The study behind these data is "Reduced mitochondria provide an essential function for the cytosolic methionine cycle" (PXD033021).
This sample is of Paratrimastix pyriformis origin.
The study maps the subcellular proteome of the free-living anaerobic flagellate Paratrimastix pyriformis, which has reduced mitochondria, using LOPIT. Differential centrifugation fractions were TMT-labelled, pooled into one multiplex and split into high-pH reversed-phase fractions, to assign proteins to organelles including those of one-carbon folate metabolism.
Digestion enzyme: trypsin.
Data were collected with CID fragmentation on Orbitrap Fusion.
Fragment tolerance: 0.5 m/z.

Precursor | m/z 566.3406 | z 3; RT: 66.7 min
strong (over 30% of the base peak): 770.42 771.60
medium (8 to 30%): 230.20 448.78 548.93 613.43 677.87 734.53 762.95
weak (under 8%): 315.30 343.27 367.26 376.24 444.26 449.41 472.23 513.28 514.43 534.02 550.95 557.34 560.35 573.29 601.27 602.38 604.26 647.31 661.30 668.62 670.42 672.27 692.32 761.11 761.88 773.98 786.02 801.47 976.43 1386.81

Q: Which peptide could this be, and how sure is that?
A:
- [TMT6plex]-LEEAEYK[TMT6plex]K[TMT6plex] (0.99)

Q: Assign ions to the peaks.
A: 343.27: b1; 376.24: y1; 448.78: y3²⁺; 472.23: b2; 513.28: y4²⁺; 548.93: y5²⁺; 560.35: p-H2O³⁺; 601.27: b3; 602.38: b3 M+1; 604.26: y6-H2O²⁺; 613.43: y6²⁺; 661.30: b7²⁺; 672.27: b4; 677.87: y7²⁺; 801.47: b5